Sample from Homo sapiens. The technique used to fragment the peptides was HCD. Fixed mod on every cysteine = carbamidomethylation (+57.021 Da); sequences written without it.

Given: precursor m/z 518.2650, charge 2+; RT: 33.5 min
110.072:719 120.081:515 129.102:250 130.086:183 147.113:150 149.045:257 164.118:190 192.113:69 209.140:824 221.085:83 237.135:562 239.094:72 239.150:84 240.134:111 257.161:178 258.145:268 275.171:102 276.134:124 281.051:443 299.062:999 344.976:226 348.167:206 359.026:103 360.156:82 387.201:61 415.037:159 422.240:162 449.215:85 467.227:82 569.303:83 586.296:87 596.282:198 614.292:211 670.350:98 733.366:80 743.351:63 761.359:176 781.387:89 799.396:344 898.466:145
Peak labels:
147.113 y1+
275.171 y2+
422.240 y3+
569.303 y4+
670.350 y5+
799.396 y6+
898.466 y7+
237.135 b2+
467.227 b4+
614.292 b5+
761.359 b6+
129.102 y1-H2O+
130.086 y1-NH3+
257.161 y2-H2O+
258.145 y2-NH3+
781.387 y6-H2O+
348.167 b3-H2O+
449.215 b4-H2O+
596.282 b5-H2O+
743.351 b6-H2O+
209.140 a2+
586.296 a5+
733.366 a6+
276.134 internal FQ
110.072 immonium H
120.081 immonium F
Top candidate: HVETFFQK
Match confidence: 0.99
Other possibilities: nothing close
Calculated mass: 1034.5185 Da
From protein: Kv channel-interacting protein 4 (KCNIP4, Q6PIL6)
Protein positions: 208-215
Observed mass: 1034.515 Da
Residues whose order the peaks leave open: none